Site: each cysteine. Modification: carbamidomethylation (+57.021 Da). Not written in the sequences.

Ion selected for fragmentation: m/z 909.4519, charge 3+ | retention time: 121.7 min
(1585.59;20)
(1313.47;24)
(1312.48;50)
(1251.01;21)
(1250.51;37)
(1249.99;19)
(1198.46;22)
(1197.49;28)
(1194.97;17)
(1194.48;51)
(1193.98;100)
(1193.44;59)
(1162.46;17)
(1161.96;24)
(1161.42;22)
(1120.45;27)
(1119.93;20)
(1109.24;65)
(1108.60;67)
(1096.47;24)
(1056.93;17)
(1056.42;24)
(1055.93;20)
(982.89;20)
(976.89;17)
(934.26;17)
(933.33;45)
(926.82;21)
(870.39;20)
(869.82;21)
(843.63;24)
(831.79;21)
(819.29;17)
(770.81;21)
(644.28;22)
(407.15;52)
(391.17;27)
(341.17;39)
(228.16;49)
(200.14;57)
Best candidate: NLIFQM(+15.99)YDEGEREINITPSLAEK (0.90)
Mods: oxidation on M6 | Precursor error: +2.6 ppm
Peaks accounted for: a(2) 200.14, b(2) 228.16, b(3) 341.17, y(6) 644.28, y(15)++ 843.63, y(18)++ 1056.42, y(19)++ 1120.45, y(20)++ 1193.98, y(21)++ 1250.51

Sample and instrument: Source species: Mus musculus. Digestion enzyme: trypsin. Mass spectrometer: Orbitrap Fusion Lumos. Fragmentation method: HCD. Low-resolution MS/MS; allow 0.5 m/z on fragment masses.